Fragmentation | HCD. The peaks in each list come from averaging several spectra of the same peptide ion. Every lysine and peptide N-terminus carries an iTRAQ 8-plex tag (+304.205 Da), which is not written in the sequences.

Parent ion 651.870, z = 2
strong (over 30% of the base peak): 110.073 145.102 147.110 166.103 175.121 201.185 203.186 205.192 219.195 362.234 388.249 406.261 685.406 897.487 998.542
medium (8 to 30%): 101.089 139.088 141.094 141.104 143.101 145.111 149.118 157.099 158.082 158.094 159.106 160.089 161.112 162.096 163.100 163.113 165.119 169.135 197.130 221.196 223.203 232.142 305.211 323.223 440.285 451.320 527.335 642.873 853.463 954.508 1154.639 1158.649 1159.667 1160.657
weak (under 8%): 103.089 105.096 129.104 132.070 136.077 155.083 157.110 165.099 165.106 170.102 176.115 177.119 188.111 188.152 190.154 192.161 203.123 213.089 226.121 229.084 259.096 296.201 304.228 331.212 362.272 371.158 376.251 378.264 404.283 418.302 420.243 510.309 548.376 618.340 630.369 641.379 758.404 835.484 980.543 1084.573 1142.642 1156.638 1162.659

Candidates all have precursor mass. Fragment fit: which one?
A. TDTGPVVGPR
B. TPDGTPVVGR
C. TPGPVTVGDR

The answer is B.

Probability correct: 0.99
Annotation:
y1-H2O	157.110
y1-NH3	158.094
y1	175.121
y2	232.142
internal PVV	296.201
intact tag	305.211
y3	331.212
internal PDGT	371.158
a1	378.264
b1	406.261
y5-NH3	510.309
y5	527.335
b3	618.340
prec-H2O++	642.873
y7	685.406
b5-H2O	758.404
y9	897.487